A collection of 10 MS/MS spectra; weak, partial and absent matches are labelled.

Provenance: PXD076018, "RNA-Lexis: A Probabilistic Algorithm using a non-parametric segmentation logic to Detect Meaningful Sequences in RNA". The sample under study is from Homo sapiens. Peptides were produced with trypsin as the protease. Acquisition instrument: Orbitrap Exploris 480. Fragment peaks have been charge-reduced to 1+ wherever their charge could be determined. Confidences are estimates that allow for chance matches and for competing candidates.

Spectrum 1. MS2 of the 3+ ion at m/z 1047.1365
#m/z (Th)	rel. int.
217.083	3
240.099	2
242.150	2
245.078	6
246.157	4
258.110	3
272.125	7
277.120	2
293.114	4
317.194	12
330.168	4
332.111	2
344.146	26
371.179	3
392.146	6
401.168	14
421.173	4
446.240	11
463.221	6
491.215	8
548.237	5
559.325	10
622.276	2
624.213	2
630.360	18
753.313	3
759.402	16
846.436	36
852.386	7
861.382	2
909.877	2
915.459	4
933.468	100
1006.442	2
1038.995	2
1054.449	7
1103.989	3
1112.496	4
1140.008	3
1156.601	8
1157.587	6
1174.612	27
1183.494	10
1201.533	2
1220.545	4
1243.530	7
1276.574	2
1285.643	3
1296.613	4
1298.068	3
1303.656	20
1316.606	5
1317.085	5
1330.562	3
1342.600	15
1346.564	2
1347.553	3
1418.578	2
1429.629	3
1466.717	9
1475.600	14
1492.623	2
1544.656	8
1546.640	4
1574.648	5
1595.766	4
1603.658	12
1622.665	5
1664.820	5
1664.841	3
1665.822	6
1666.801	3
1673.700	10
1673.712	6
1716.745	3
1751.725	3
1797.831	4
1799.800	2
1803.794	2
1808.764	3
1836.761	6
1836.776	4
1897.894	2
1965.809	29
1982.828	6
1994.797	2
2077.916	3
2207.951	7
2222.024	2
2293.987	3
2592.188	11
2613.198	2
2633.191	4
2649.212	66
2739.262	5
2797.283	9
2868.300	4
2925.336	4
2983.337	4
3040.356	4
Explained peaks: 933.468 -> y9; 846.436 -> y8; 1965.809 -> b16; 1174.612 -> y11; 1303.656 -> y12; 630.360 -> y6; 759.402 -> y7; 1342.600 -> b11; 401.168 -> b3; 317.194 -> y3; 446.240 -> y4; 2592.188 -> y23; 559.325 -> y5; 1673.700 -> b14; 1466.717 -> y13; 1544.656 -> b13; 1156.601 -> y11-H2O; 272.125 -> b2; 1243.530 -> b10; 1836.761 -> b15; 1157.587 -> y11-NH3; 245.078 -> int(DE); 392.146 -> int(DEF); 2739.262 -> y24; 548.237 -> b4; 1797.831 -> y16; 246.157 -> y2; 1595.766 -> y14; 2868.300 -> y25; 915.459 -> y9-H2O; 293.114 -> int(EY); 2983.337 -> y26; 1112.496 -> b9; 421.173 -> int(YEQ); 1429.629 -> b12; 258.110 -> int(EQ); 1808.764 -> a15; 2293.987 -> b19; 1285.643 -> y12-H2O; 217.083 -> int(SE); 1103.989 -> b18^2+; 371.179 -> int(PLC[+57.0215]); 240.099 -> int(EQ-H2O); 2222.024 -> y20; 277.120 -> int(EF); 909.877 -> b15-H2O^2+; 332.111 -> int(SDE); 242.150 -> int(QL)
Match: [+57.0215]-VDEFPLC[+57.0215]GHMVSDEYEQLSSEALEAAR
Certainty: outside chance, 30%
Runners-up: VDEFPLC[+57.0215]GH[+57.0215]MVSDEYEQLSSEALEAAR (outside chance, 30%); VD[+57.0215]EFPLC[+57.0215]GHMVSDEYEQLSSEALEAAR (outside chance, 10%)
The fragments leave the site open.
Observed mass: 3138.388 Da

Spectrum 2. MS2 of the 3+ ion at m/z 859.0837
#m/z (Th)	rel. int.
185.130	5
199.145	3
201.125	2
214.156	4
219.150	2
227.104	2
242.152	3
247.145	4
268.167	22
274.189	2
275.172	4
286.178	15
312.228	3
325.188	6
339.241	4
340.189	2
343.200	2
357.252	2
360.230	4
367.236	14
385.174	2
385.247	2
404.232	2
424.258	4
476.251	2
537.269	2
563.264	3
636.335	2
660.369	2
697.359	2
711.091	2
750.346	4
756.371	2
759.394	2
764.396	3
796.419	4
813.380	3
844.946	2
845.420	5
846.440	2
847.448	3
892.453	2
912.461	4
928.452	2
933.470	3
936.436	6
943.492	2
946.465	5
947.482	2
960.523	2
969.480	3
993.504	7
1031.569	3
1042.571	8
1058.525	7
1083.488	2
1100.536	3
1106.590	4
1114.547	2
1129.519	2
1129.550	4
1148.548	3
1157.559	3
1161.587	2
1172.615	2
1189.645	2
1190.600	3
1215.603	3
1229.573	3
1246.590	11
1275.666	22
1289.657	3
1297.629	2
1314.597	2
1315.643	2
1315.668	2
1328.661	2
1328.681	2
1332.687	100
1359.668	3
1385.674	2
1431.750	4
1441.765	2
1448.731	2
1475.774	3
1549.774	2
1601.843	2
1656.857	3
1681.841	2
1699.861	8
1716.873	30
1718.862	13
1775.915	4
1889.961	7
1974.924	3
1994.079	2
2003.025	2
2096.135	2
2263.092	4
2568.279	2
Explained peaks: 946.465 -> b18-H2O^2+; 912.461 -> y7; 1190.600 -> b11; 969.480 -> y8; 1157.559 -> y10; 813.380 -> y6; 1289.657 -> b12; 928.452 -> b9; 537.269 -> b10-H2O^2+; 636.335 -> b12-H2O^2+; 1385.674 -> y12
Match: IKWGDAGAEYVVESTGVFTTM[+57.0215]EK
Certainty: outside chance, 20%
Runners-up: IKWGDAGAEYVVESTGVFTTME[+57.0215]K (outside chance, 10%)
The fragments leave the site open.
Observed mass: 2574.229 Da

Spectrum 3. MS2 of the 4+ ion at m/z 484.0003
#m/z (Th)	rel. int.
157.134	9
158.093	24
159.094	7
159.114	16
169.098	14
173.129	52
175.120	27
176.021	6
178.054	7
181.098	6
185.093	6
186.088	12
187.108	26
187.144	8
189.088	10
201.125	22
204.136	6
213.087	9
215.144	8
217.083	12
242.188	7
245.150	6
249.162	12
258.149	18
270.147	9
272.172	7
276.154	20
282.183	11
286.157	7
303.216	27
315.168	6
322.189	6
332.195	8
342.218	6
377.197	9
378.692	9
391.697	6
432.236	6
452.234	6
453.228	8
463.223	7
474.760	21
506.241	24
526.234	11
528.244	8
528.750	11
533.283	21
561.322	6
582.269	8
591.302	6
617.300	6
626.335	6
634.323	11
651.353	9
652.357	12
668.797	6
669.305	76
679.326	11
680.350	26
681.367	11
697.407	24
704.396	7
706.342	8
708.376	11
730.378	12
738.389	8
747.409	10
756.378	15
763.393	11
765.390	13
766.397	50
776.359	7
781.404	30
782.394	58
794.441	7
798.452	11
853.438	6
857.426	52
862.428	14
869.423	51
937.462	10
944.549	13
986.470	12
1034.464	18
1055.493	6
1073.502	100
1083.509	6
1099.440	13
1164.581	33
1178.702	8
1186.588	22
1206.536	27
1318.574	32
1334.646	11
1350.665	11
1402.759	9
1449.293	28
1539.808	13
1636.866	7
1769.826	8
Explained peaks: 1073.502 -> y10; 857.426 -> y8; 303.216 -> y2; 175.120 -> y1; 158.093 -> y1-NH3; 1186.588 -> y11; 756.378 -> y7; 730.378 -> b6-NH3; 986.470 -> y9; 634.323 -> b5; 747.409 -> b6; 378.692 -> y7^2+; 528.244 -> y10-H2O^2+; 706.342 -> y13-NH3^2+; 342.218 -> b3; 617.300 -> b5-NH3; 1055.493 -> y10-H2O
Match: GLK[+43.0058]YELISETGGSHDKR
Certainty: uncertain, 45%
Runners-up: [+43.0058]-GLKYELISETGGSHDKR (uncertain, 40%)
The fragments leave the site open.
Observed mass: 1931.972 Da

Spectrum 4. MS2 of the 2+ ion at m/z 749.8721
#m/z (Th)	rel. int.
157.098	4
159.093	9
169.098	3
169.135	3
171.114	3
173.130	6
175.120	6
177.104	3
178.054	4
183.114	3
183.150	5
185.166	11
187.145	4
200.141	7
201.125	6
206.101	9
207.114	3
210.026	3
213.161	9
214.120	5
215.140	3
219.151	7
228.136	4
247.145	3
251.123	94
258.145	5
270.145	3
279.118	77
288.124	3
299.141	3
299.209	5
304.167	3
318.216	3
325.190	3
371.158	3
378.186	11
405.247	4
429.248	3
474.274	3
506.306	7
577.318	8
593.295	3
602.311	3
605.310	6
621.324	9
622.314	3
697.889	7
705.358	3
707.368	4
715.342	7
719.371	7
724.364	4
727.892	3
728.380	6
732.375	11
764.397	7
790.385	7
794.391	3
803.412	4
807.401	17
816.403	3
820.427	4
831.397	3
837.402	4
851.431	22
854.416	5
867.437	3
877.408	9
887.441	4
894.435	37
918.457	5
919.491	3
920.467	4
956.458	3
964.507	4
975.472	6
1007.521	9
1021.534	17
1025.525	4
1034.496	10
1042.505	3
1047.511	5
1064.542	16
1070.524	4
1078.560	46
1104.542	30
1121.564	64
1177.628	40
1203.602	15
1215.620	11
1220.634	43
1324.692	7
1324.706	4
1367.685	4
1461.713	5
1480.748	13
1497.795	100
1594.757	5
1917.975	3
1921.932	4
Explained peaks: 251.123 -> a2; 279.118 -> b2; 1121.564 -> y10; 1220.634 -> y11; 894.435 -> y7; 1104.542 -> y10-NH3; 807.401 -> y6; 1064.542 -> y9; 1203.602 -> y11-NH3; 378.186 -> b3; 877.408 -> y7-NH3; 159.093 -> imm. W; 1007.521 -> y8; 621.324 -> y5; 577.318 -> a6; 219.151 -> int(FV-CO); 790.385 -> y6-NH3; 605.310 -> b6; 173.130 -> int(LS-CO); 201.125 -> int(LS); 1047.511 -> y9-NH3; 214.120 -> int(VGG); 258.145 -> int(GLS); 405.247 -> y3; 228.136 -> int(GGL); 157.098 -> int(VG); 171.114 -> int(GL); 304.167 -> int(FVG); 183.114 -> int(LS-H2O); 602.311 -> y11-NH3^2+; 318.216 -> y2; 247.145 -> int(FV)
Match: MFVGGLSWDTSK[+43.0058]K
Certainty: uncertain, 60%
Runners-up: MFVGGLSWDTSKK[+43.0058] (outside chance, 30%)
The fragments leave the site open.
From protein: Heterogeneous nuclear ribonucleoprotein A/B (HNRNPAB, Q99729); Position in protein: 71-83; Taxon: Homo sapiens; Observed mass: 1497.730 Da

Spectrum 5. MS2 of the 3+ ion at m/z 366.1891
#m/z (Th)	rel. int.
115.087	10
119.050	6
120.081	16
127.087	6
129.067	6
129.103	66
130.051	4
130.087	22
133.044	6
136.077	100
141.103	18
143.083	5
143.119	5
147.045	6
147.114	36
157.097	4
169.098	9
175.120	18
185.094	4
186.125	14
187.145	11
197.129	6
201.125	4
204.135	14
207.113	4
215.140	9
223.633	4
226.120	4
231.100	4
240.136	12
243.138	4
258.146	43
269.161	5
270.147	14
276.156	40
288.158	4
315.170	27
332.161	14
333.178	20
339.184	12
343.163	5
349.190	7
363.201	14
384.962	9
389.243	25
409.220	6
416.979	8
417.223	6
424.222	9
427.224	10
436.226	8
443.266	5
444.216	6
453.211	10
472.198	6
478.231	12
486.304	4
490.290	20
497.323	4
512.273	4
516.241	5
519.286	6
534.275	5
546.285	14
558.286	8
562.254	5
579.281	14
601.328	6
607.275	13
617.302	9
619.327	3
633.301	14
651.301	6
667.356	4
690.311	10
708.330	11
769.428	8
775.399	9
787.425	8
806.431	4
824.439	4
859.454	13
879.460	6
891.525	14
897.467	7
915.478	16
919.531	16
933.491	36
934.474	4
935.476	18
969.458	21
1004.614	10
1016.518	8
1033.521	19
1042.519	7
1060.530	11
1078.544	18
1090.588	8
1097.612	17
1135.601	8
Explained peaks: 136.077 -> imm. Y; 129.103 -> y1-H2O; 258.146 -> y2-H2O; 276.156 -> y2; 147.114 -> y1; 389.243 -> y3; 130.087 -> y1-NH3; 490.290 -> y4; 332.161 -> b2-NH3; 579.281 -> a4; 859.454 -> y7-NH3; 607.275 -> b4; 478.231 -> b3; 708.330 -> b5; 690.311 -> b5-H2O; 349.190 -> b2; 601.328 -> y5-H2O; 619.327 -> y5
Match: [+57.0215]-YKEETIEK
Certainty: uncertain, 40%
Runners-up: YK[+57.0215]EETIEK (outside chance, 30%)
The fragments leave the site open.
Observed mass: 1095.545 Da

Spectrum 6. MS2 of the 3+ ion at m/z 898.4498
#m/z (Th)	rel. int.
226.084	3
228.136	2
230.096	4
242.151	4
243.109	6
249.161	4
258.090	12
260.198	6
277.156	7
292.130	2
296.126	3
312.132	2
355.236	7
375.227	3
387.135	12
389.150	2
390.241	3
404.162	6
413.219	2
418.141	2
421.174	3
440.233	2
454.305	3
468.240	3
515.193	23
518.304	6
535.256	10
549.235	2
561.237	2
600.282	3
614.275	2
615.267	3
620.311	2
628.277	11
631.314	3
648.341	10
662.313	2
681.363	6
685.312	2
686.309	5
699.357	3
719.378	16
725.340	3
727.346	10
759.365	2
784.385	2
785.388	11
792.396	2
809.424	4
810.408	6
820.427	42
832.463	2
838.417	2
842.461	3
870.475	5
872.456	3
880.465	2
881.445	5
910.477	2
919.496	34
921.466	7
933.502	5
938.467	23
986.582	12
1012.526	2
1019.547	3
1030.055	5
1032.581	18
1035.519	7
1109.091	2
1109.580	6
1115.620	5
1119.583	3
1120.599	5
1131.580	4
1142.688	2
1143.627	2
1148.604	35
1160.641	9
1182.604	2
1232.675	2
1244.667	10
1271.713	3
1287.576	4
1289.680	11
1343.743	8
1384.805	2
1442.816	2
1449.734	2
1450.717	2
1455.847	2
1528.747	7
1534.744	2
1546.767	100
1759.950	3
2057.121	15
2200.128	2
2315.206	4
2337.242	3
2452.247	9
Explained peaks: 719.378 -> y6; 2057.121 -> y17; 243.109 -> b2; 933.502 -> y8; 1119.583 -> y9; 226.084 -> b2-NH3; 1759.950 -> y14; 620.311 -> y5; 1182.604 -> y19^2+; 312.132 -> b3-H2O; 832.463 -> y7; 2200.128 -> y18-NH3; 1109.091 -> y18^2+; 880.465 -> y14^2+; 1232.675 -> y10
Match: NQSFC[+57.0215]PTVNLDK[+57.0215]LWTLVSEQTR
Certainty: outside chance, 25%
Runners-up: NQSFC[+57.0215]PTVNLD[+57.0215]KLWTLVSEQTR (outside chance, 15%)
The fragments leave the site open.
Observed mass: 2692.328 Da

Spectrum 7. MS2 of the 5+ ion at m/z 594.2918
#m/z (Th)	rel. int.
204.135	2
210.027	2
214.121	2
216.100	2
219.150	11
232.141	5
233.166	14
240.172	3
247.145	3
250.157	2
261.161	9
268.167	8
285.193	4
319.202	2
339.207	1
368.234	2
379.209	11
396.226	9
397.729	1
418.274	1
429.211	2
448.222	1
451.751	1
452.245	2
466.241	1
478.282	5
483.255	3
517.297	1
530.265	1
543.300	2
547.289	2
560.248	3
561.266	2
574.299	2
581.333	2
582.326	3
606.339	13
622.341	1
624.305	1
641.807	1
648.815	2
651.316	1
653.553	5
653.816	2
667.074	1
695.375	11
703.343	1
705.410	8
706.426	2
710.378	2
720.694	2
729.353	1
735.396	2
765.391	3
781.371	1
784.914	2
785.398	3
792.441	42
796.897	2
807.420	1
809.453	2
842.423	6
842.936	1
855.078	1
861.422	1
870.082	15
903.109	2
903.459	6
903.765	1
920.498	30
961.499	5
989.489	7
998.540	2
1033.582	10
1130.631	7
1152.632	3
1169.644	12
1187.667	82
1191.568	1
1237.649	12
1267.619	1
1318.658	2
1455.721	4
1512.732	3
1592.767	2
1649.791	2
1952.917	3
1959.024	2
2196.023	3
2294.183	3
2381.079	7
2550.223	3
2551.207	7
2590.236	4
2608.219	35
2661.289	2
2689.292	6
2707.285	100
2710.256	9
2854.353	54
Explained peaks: 2707.285 -> y22; 2854.353 -> y23; 2608.219 -> y21; 870.082 -> y21^3+; 233.166 -> a2; 261.161 -> b2; 2381.079 -> y18; 2551.207 -> y20; 2689.292 -> y22-H2O; 2590.236 -> y21-H2O; 1455.721 -> y11; 1512.732 -> b13; 204.135 -> y2; 1592.767 -> y12; 1318.658 -> y10; 903.109 -> y22^3+; 1649.791 -> b14; 998.540 -> b9-H2O; 796.897 -> y12^2+; 214.121 -> int(VGG); 651.316 -> y10-NH3^2+; 861.422 -> y13^2+; 624.305 -> y5
Match: IFVGGIK[+57.0215]EDTEEHHLRDYFEQYGK
Certainty: outside chance, 25%
Runners-up: IFVGGIKE[+57.0215]DTEEHHLRDYFEQYGK (outside chance, 5%)
The fragments leave the site open.
Observed mass: 2966.423 Da

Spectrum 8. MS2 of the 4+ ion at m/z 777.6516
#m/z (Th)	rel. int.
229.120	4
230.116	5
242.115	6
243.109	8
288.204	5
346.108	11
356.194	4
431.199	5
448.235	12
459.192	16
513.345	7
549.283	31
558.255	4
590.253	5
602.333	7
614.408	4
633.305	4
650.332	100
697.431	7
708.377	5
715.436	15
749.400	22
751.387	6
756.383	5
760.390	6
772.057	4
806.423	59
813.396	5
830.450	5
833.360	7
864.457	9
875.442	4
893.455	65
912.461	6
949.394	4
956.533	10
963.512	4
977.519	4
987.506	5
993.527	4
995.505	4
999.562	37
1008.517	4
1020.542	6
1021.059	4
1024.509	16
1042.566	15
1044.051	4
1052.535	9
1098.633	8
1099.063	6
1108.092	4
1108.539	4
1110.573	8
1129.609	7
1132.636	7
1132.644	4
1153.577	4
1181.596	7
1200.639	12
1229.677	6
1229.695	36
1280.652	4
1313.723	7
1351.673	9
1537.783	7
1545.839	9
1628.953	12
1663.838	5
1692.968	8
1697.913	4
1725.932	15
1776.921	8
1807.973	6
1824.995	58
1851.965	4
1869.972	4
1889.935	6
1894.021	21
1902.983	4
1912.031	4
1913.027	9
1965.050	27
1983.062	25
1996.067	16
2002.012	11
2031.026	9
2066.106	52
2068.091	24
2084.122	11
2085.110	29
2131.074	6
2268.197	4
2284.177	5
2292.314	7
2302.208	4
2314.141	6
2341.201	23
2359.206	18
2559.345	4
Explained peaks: 650.332 -> y5; 893.455 -> y8; 806.423 -> y7; 1824.995 -> b16; 2066.106 -> b19-H2O; 549.283 -> y4; 1965.050 -> b18-H2O; 1983.062 -> b18; 2341.201 -> b22-H2O; 749.400 -> y6; 1894.021 -> b17-H2O; 2359.206 -> b22; 1024.509 -> y9; 1042.566 -> b19^2+; 715.436 -> b6; 1725.932 -> b15; 448.235 -> y3; 2084.122 -> b19; 513.345 -> b4; 697.431 -> b6-H2O; 1807.973 -> b16-NH3; 1099.063 -> b20-H2O^2+; 2284.177 -> b21-H2O; 288.204 -> y2; 633.305 -> y5-NH3; 229.120 -> int(DL); 875.442 -> y8-H2O; 2302.208 -> b21; 2559.345 -> b24; 1912.031 -> b17; 1108.092 -> b20^2+
Match: [+57.0215]-TLKLTTPTYGDLNHLVSATMSGVTTC[+57.0215]LR
Certainty: favoured, 65%
Runners-up: TLK[+57.0215]LTTPTYGDLNHLVSATMSGVTTC[+57.0215]LR (outside chance, 10%)
The fragments leave the site open.
Observed mass: 3106.577 Da

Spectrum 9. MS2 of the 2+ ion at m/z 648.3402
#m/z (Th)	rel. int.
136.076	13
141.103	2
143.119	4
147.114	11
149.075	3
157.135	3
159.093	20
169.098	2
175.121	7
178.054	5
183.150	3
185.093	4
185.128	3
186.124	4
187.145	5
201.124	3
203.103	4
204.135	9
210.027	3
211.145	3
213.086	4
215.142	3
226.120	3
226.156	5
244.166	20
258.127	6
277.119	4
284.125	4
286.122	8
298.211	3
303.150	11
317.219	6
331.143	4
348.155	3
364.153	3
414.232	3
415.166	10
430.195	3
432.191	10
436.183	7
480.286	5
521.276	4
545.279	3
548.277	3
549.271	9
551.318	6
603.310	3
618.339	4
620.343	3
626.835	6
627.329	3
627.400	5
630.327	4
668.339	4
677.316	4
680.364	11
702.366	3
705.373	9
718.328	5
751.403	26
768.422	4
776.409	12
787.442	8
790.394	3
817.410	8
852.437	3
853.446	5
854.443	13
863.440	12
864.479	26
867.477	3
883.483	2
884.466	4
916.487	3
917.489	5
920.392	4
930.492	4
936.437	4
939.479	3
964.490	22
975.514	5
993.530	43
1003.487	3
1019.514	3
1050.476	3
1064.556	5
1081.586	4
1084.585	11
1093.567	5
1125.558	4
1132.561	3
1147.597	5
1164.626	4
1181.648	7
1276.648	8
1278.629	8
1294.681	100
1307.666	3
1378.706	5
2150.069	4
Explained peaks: 993.530 -> y9; 864.479 -> y8; 751.403 -> y7; 136.076 -> imm. Y; 147.114 -> y1; 303.150 -> b2; 680.364 -> y6; 432.191 -> b3; 415.166 -> b3-NH3; 204.135 -> y2; 286.122 -> b2-NH3; 551.318 -> y5; 317.219 -> y3; 480.286 -> y4; 975.514 -> y9-H2O; 1147.597 -> y10-NH3; 1164.626 -> y10; 186.124 -> y2-H2O; 364.153 -> int(EAY); 545.279 -> b4
Match: MK[+43.0058]EIAEAYLGK
Certainty: probable, 90%
Theoretical neutral mass: 1294.6591 Da; Share of listed intensity explained: 30%; Cleavages seen: 10 of 10; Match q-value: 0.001; From protein: Heat shock cognate 71 kDa protein (HSPA8, P11142); Position in protein: 127-137; Taxon: Homo sapiens; Observed mass: 1294.666 Da

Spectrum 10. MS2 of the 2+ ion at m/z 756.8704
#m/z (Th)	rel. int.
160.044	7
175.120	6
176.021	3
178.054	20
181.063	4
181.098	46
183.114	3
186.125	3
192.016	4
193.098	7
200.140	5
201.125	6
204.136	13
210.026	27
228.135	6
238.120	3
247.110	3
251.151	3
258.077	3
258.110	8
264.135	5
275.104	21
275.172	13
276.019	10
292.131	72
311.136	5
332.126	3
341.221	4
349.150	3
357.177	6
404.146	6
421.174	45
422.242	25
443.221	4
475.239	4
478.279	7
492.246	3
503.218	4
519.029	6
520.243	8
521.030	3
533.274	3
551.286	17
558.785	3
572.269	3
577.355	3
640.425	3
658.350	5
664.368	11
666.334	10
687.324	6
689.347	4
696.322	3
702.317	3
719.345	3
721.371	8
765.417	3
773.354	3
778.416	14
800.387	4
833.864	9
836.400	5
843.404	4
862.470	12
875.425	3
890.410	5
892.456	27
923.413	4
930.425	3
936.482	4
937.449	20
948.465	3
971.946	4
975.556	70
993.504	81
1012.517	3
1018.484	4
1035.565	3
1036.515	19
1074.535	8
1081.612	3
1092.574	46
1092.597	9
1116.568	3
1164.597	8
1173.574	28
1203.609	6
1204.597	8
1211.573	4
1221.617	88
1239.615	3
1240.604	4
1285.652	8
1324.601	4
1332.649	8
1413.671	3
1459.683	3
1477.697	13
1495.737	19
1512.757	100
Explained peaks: none
Match: not identified
Observed mass: 1511.726 Da